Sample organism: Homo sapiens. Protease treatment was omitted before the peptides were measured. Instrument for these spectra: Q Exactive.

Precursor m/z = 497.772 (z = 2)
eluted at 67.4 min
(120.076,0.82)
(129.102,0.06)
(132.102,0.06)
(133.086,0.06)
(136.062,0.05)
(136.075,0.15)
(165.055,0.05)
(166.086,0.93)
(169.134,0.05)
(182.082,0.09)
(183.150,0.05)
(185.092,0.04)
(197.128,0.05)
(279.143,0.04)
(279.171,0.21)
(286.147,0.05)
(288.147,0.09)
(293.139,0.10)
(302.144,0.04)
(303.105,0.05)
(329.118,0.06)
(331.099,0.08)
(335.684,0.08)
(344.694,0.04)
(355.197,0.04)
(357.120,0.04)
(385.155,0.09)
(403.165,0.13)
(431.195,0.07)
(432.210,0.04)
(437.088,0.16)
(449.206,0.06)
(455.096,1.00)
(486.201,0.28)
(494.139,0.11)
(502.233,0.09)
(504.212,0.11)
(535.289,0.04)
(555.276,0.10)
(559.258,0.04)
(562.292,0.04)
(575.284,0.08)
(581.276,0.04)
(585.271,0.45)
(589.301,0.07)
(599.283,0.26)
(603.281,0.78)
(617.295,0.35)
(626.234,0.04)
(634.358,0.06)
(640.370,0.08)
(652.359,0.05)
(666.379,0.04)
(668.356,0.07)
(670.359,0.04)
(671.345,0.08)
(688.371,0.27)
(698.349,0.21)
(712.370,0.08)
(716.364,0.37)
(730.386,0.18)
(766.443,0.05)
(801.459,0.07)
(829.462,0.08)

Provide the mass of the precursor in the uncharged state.
It is 993.529 Da, since (m/z − 1.00728) × 2 gives that value.

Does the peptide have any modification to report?
Reportable modification: yes; oxidation on M5.

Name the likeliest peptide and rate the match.
VPASM[+15.9949]TLLF (0.99)

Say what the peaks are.
166.09: y1, 169.13: a2, 197.13: b2, 279.17: y2, 355.20: b4, 403.17: internal-PASM[+15.9949], 449.21: internal-SM[+15.9949]TL, 502.23: b5, 504.21: internal-PASM[+15.9949]T, 575.28: a6, 585.27: b6-H2O, 603.28: b6, 617.30: internal-PASM[+15.9949]TL, 688.37: a7, 698.35: b7-H2O, 716.36: b7